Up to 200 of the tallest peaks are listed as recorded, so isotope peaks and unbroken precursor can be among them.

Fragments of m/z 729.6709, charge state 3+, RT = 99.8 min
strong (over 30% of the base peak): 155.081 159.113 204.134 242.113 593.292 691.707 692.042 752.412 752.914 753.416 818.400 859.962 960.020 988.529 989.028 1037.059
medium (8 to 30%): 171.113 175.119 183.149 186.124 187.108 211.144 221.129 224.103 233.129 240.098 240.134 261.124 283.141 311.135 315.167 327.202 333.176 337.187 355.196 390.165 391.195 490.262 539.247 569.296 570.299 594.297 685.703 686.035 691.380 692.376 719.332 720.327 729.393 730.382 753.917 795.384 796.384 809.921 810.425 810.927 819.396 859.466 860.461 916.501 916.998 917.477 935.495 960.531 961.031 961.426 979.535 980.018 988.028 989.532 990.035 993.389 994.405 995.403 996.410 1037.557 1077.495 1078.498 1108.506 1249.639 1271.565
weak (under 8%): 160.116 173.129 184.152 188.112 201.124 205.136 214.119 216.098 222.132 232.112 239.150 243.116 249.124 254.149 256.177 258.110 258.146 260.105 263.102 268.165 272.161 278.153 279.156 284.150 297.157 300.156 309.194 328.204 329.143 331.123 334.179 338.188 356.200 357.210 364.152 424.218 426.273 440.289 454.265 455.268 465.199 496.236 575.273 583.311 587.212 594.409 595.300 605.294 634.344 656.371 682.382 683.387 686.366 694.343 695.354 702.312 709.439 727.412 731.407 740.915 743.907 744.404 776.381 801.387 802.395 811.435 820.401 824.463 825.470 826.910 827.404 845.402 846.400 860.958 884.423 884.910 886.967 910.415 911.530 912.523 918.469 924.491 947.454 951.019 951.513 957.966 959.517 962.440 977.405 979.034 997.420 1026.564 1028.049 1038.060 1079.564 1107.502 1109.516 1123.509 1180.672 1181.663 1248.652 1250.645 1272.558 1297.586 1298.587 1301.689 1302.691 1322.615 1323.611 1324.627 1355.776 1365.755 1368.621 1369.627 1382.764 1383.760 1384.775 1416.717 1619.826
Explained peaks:
  175.12 y1
  391.20 y3
  490.26 y4
  605.29 y5
  719.33 y6
  818.40 y7
  917.48 y8
  1077.50 y9
  539.25 y9++
  1297.59 y11
  1368.62 y12
  258.11 b2
  329.14 b3
  947.45 b9
  240.10 b2-H2O
  311.14 b3-H2O
  424.22 b4-H2O
  702.31 b6-H2O
  801.39 b7-H2O
  802.40 b7-H2O isotope
  819.40 y7 isotope
  820.40 y7 2nd isotope
  1078.50 y9 isotope
  1298.59 y11 isotope
Top hit: EQALDYVAGYC[Carbamidomethyl]VVNDVSER [fairly high]
Elemental formula: C93H143N25O34S | Precursor mass error: -1.9 ppm | Share of listed intensity explained: 11% | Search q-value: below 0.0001 | Measured neutral mass: 2185.991 Da | Order not shown by the fragments: E1-Q2, L4-V7, S17-E18
Further peaks fit a co-eluting peptide: SVYFDFDSYSVK [z=2] - b2 187.11, y5 583.31, y7 845.40, y9 1107.50, y11 1369.63

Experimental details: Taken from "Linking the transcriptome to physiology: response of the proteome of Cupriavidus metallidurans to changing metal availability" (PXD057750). The sample analysed here came from Cupriavidus metallidurans CH34. Sample details: medium: Tris-buffered mineral salt medium with sodium gluconate. The peptides come from proteins digested with trypsin. Fragment spectra were generated by HCD and measured on Orbitrap Exploris 480.